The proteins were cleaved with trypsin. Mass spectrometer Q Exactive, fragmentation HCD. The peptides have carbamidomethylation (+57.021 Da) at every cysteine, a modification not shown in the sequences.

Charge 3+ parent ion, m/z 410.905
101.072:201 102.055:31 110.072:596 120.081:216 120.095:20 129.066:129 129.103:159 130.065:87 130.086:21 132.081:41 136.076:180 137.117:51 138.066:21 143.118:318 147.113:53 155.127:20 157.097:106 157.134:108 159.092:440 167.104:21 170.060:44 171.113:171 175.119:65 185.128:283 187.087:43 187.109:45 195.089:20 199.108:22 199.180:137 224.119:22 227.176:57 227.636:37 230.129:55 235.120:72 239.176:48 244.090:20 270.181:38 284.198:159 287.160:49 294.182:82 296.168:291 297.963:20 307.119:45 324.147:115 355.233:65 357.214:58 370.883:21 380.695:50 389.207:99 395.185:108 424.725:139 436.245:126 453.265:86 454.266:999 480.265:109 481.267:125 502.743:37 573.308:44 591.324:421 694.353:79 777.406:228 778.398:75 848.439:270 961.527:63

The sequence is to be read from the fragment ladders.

A precursor at m/z 410.905 with charge 3+ means a neutral mass of 1229.693 Da.

y ions, from the C-terminus, starting at water plus a proton (19.018):
y1 185.128: +166.110 = R(+10.01)
y3 357.214: +172.086 = perhaps A + T (order unknown)
y4 454.266: +97.052 = P
y5 591.324: +137.058 = H
y6 777.406: +186.082 = W
y7 848.439: +71.033 = A
y8 961.527: +113.088 = L/I
The whole peptide (MH+) lies 269.17 above the last y ion, matching perhaps L/I + R (order unknown)

b series | from N-terminus | start H+ (1.007):
b ion 157.097: +156.090 = perhaps R, or G + V (order unknown)
b ion 270.181: +113.084 = L/I

Together the steps give {156.090}LLAWHP{172.086}R(+10.01), with each open stretch written as its mass. Leu and Ile weigh the same, so both are written L.

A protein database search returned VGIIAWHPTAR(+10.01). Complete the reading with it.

VG accounts for the 156.090 gap (calc. 156.090).
TA accounts for the 172.086 gap (calc. 172.085).
Whole peptide: calculated 1229.691 Da, measured 1229.693.

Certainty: 99%
Peak labels: 110.072 = H immonium; 129.103 = a2; 143.118 = internal-GI-CO; 157.097 = b2; 159.092 = W immonium; 171.113 = internal-GI; 185.128 = y1; 199.108 = internal-PT; 199.180 = internal-II-CO; 227.176 = internal-II; 227.636 = y4²⁺; 235.120 = internal-HP; 270.181 = b3; 284.198 = internal-GII; 287.160 = y5-H2O²⁺; 296.168 = y5²⁺; 324.147 = internal-WH; 355.233 = internal-GIIA; 357.214 = y3; 380.695 = y6-NH3²⁺; 389.207 = y6²⁺; 395.185 = internal-AWH; 424.725 = y7²⁺; 454.266 = y4; 481.267 = y8²⁺; 573.308 = y5-H2O; 591.324 = y5; 777.406 = y6; 848.439 = y7; 961.527 = y8